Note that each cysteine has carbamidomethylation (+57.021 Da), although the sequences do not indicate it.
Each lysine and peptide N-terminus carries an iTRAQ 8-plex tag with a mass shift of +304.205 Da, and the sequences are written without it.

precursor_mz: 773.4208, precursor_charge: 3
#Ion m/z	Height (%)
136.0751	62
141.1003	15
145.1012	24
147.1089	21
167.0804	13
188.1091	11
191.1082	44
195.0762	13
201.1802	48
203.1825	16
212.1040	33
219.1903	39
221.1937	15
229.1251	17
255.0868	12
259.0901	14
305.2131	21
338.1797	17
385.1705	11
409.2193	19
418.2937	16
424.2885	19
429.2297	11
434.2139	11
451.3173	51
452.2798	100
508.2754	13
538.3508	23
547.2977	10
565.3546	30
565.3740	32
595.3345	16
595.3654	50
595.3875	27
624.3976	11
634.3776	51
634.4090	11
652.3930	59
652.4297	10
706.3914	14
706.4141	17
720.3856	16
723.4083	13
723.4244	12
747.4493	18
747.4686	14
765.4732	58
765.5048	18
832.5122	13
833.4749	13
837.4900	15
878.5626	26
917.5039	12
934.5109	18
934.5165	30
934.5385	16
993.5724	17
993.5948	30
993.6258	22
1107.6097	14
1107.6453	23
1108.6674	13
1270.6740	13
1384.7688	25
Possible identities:
* FLSLLDNYNPNQGSK: secure
Mods: only the fixed ones | Molecular formula: C90[13C]14H164N26[15N]2O31 | Theoretical neutral mass: 2317.2528 Da | Error: -5.3 ppm | Share of listed intensity explained: 52% | Bonds covered: 13 of 14 | Measured neutral mass: 2317.241 Da | Order not fixed by the main ion series: P10-N11
Ions assigned:
* 451.32 = y1
* 538.35 = y2
* 595.37 = y3
* 723.42 = y4
* 934.52 = y6
* 452.28 = b1
* 565.37 = b2
* 652.39 = b3
* 765.47 = b4
* 878.56 = b5
* 993.59 = b6
* 1107.65 = b7
* 1270.67 = b8
* 1384.77 = b9
* 706.41 = y4-NH3
* 917.50 = y6-NH3
* 634.38 = b3-H2O
* 747.47 = b4-H2O
* 424.29 = a1
* 624.40 = a3
* 212.10 = int NP
* 429.23 = int SLLD
* 136.08 = immonium Y
* 305.21 = intact tag

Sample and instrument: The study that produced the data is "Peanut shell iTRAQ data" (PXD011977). The biological source of the sample is Arachis hypogaea. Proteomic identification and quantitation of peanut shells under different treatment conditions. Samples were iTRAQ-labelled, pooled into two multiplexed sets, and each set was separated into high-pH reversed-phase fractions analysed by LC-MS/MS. The sample: run type: fraction series; material: shell; extract: high-pH reversed-phase peptide fraction; itraq channels: mixed treatment conditions. Protein cleavage by trypsin. The mass spectrometer used for acquisition was TripleTOF 5600.